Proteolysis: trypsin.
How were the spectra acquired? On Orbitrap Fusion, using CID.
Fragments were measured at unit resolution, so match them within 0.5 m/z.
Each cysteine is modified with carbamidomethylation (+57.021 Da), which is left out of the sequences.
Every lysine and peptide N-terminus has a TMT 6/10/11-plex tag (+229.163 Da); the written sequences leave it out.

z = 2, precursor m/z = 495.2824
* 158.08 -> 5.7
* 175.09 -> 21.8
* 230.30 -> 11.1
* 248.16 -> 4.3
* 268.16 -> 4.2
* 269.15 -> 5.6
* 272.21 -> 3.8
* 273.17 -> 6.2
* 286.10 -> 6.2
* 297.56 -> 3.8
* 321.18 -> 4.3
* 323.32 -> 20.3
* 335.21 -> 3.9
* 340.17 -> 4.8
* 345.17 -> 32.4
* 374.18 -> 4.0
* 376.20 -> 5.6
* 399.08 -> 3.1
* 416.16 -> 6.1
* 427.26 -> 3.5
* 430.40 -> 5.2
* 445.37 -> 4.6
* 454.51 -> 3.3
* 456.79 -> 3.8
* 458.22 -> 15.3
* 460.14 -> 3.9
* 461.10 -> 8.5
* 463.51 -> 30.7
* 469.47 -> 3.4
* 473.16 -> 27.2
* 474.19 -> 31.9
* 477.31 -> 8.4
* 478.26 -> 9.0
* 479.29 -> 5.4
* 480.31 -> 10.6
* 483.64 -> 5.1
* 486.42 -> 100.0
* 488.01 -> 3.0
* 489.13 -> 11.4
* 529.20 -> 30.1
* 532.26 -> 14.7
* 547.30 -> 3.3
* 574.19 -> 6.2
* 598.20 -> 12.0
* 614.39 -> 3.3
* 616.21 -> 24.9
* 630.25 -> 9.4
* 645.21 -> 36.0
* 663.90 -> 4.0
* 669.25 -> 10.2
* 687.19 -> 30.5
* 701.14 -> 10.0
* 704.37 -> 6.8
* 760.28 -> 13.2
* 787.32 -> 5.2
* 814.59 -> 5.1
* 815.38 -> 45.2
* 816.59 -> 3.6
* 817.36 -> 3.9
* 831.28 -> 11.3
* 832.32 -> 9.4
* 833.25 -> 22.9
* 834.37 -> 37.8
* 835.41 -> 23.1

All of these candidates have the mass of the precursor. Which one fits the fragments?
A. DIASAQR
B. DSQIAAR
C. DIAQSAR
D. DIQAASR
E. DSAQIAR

The answer is A.

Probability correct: 95%
Identified fragments: 486.42: precursor-H2O++, 815.38: b6, 645.21: y6, 345.17: b1, 687.19: b5, 529.20: b3, 616.21: b4, 175.09: y1, 323.32: y6++, 458.22: b2, 532.26: y5, 598.20: b4-H2O, 669.25: b5-H2O, 461.10: y4, 286.10: y2-NH3, 158.08: y1-NH3, 374.18: y3